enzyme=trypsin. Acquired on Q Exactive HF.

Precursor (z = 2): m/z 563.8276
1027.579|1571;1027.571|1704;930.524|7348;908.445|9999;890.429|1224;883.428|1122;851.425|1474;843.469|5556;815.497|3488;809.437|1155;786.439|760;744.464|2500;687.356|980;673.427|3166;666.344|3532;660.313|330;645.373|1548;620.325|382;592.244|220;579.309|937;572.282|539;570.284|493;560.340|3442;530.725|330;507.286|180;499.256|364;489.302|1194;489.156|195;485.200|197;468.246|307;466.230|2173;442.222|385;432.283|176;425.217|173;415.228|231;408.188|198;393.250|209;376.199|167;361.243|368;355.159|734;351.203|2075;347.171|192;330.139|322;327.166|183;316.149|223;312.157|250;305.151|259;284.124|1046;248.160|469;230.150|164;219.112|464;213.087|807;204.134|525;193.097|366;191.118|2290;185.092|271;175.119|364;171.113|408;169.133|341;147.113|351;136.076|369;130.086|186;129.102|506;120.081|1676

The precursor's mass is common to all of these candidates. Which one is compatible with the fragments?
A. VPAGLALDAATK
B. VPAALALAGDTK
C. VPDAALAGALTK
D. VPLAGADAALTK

Candidate C.

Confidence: confident
Matched peaks:
129.10 → y1-H2O
130.09 → y1-NH3
147.11 → y1
169.13 → a2
230.15 → y2-H2O
248.16 → y2
284.12 → internal PDA
312.16 → b3
355.16 → internal PDAA
361.24 → y3
432.28 → y4
468.25 → internal PDAAL
489.30 → y5
560.34 → y6
673.43 → y7
744.46 → y8
815.50 → y9
930.52 → y10
1027.58 → y11
Likely interfering peptide: AFGGQSLDFGK [z=2] - y2 204.13, b2 219.11, y3 351.20, y4 466.23, y5 579.31, y6 666.34, y8 851.43, y9 908.45